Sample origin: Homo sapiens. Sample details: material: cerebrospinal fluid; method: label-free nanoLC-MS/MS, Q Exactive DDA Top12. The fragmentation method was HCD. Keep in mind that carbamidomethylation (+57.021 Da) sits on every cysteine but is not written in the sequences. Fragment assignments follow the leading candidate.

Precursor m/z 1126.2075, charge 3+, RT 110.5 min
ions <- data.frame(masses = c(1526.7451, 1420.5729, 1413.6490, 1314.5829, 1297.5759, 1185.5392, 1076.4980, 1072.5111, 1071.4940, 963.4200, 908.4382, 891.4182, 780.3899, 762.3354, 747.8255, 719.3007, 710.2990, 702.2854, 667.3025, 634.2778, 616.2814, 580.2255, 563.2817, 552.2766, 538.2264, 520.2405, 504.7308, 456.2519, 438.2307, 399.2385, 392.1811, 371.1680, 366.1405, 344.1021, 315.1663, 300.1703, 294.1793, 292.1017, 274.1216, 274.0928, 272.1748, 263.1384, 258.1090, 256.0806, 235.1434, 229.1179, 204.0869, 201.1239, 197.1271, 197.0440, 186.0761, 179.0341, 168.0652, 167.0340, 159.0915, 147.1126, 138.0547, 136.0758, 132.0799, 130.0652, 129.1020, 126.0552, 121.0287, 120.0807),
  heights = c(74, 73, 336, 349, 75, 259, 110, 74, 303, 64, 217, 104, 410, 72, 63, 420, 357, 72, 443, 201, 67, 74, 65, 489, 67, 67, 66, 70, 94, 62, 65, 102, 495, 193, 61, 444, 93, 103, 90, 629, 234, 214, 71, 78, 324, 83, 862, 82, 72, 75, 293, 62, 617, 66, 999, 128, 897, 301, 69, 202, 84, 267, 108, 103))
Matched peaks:
147.1126	y1 +K
294.1793	y2 +F
438.2307	y4 +GS
552.2766	y5 +N
667.3025	y6 +D
780.3899	y7 +L
908.4382	y8 +Q
1071.4940	y9 +Y
1185.5392	y10 +N
1314.5829	y11 +E
1413.6490	y12 +V
1526.7451	y13 +L
263.1384	b2 +YV
392.1811	b3 +E
520.2405	b4 +Q
634.2778	b5 +N
762.3354	b6 +Q
963.4200	b8 +NS
1076.4980	b9 +I
129.1020	y1-18
891.4182	y8-17
1297.5759	y11-17
616.2814	b5-18
1420.5729	b12-17
235.1434	a2
201.1239	int(SI)
229.1179	int(VE)
258.1090	int(EQ)
272.1748	int(LW-28)
274.1216	int(IC)
300.1703	int(LW)
315.1663	int(NSI)
371.1680	int(QNQ)
399.2385	int(WLV)
120.0807	Imm-F
136.0758	Imm-Y
159.0915	Imm-W
Candidates:
- YVEQNQNSICNSLLWLVENYQLDNGSFK as its M+1 isotope	fairly high
Mods: only the fixed ones; Share of listed intensity explained: 53%; Cleavages seen: 19 of 27; Source protein: Complement C5 (C5, P01031); Protein positions: 1092-1119